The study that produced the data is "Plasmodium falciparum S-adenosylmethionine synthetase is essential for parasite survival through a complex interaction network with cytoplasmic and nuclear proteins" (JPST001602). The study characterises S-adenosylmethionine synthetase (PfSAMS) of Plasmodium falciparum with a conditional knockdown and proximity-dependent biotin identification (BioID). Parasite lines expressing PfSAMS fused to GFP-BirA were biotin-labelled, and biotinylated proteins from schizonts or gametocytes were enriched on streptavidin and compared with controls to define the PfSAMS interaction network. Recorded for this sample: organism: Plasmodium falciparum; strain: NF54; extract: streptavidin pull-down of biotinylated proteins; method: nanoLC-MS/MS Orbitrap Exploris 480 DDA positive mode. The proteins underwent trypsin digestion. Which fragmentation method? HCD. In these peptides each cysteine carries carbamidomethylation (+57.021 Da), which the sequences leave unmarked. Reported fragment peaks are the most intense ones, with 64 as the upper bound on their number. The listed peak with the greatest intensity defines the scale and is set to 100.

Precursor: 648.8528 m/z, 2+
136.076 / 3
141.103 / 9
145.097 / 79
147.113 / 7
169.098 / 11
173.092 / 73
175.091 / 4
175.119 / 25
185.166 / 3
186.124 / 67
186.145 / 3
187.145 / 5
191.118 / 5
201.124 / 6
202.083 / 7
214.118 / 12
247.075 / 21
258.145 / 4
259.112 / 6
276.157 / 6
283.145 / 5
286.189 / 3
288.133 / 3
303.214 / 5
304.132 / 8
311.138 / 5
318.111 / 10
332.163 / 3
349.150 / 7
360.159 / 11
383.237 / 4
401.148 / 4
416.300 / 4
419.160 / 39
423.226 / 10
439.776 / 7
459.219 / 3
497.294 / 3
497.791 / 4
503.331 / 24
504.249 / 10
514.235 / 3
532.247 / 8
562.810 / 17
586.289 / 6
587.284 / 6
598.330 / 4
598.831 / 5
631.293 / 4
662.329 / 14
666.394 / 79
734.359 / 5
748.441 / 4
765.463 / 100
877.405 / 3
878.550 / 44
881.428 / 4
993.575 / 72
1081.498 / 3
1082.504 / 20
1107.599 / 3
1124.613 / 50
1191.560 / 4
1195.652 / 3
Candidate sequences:
1. TAMDIVYSLKR (prob. 0.99)
Mods: none | Monoisotopic mass: 1295.6908 Da | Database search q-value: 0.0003 | Precursor neutral mass: 1295.691 Da | Stretches of unproven order: none
Ions assigned:
136.076 / 3 "Y immonium"
141.103 / 9 "?"
145.097 / 79 "a2"
147.113 / 7 "?"
169.098 / 11 "?"
173.092 / 73 "b2"
175.091 / 4 "?"
175.119 / 25 "y1"
185.166 / 3 "?"
186.124 / 67 "?"
186.145 / 3 "?"
187.145 / 5 "?"
191.118 / 5 "?"
201.124 / 6 "internal SL"
202.083 / 7 "?"
214.118 / 12 "?"
247.075 / 21 "internal MD"
258.145 / 4 "?"
259.112 / 6 "?"
276.157 / 6 "?"
283.145 / 5 "?"
286.189 / 3 "y2-NH3"
288.133 / 3 "?"
303.214 / 5 "y2"
304.132 / 8 "b3"
311.138 / 5 "?"
318.111 / 10 "internal AMD"
332.163 / 3 "?"
349.150 / 7 "?"
360.159 / 11 "internal MDI"
383.237 / 4 "y6(2+)"
401.148 / 4 "b4-H2O"
416.300 / 4 "y3"
419.160 / 39 "b4"
423.226 / 10 "?"
439.776 / 7 "y7(2+)"
459.219 / 3 "?"
497.294 / 3 "y8(2+)"
497.791 / 4 "y8(2+)+i"
503.331 / 24 "y4"
504.249 / 10 "a5"
514.235 / 3 "b5-H2O"
532.247 / 8 "b5"
562.810 / 17 "y9(2+)"
586.289 / 6 "?"
587.284 / 6 "?"
598.330 / 4 "y10(2+)"
598.831 / 5 "y10(2+)+i"
631.293 / 4 "?"
662.329 / 14 "?"
666.394 / 79 "y5"
734.359 / 5 "?"
748.441 / 4 "y6-NH3"
765.463 / 100 "y6"
877.405 / 3 "?"
878.550 / 44 "y7"
881.428 / 4 "?"
993.575 / 72 "y8"
1081.498 / 3 "?"
1082.504 / 20 "?"
1107.599 / 3 "?"
1124.613 / 50 "y9"
1191.560 / 4 "?"
1195.652 / 3 "y10"